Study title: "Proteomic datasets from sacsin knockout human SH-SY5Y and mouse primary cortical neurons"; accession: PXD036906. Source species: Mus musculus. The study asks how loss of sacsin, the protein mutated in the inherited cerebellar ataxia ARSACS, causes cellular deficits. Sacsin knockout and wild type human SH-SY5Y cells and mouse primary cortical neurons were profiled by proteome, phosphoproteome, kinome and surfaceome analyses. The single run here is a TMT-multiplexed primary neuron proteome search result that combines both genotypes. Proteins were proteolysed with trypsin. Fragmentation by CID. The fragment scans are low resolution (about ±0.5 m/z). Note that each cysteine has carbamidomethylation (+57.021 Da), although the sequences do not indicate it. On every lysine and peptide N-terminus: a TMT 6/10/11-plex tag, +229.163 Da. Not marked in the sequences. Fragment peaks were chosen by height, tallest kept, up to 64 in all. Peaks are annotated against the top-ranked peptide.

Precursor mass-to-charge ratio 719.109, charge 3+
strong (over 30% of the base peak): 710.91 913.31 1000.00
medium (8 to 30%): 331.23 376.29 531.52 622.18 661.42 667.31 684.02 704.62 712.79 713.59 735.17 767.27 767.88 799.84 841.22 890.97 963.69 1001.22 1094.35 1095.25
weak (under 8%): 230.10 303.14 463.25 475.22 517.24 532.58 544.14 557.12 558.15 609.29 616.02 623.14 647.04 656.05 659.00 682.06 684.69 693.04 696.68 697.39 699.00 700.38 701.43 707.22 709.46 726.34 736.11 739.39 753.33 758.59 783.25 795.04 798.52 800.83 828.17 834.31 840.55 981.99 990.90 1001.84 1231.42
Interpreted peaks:
376.29	y1 +K
475.22	y2 +V
622.18	y3 +F
735.17	y4 +I
1094.35	y7 +PYV
726.34	y8^2+ +K
799.84	y9^2+ +F
913.31	y11^2+ +PE
331.23	b1 +T
557.12	b3 +PE
531.52	b5^2+ +FK
661.42	b7^2+ +PY
710.91	b8^2+ +V
767.88	b9^2+ +I
841.22	b10^2+ +F
890.97	b11^2+ +V
303.14	a1
736.11	y4 iso1
Best match: TPEFKPYVIFVK, probability 0.99
Modified residues: only the fixed ones
Formula: C98[13C]12H170N17[15N]3O23
Monoisotopic mass: 2154.3061 Da
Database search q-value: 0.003
Protein: MAGUK p55 subfamily member 3 (Mpp3, O88910)
Residues: 493-504
Order not shown by the fragments: P2-E3, P6-Y7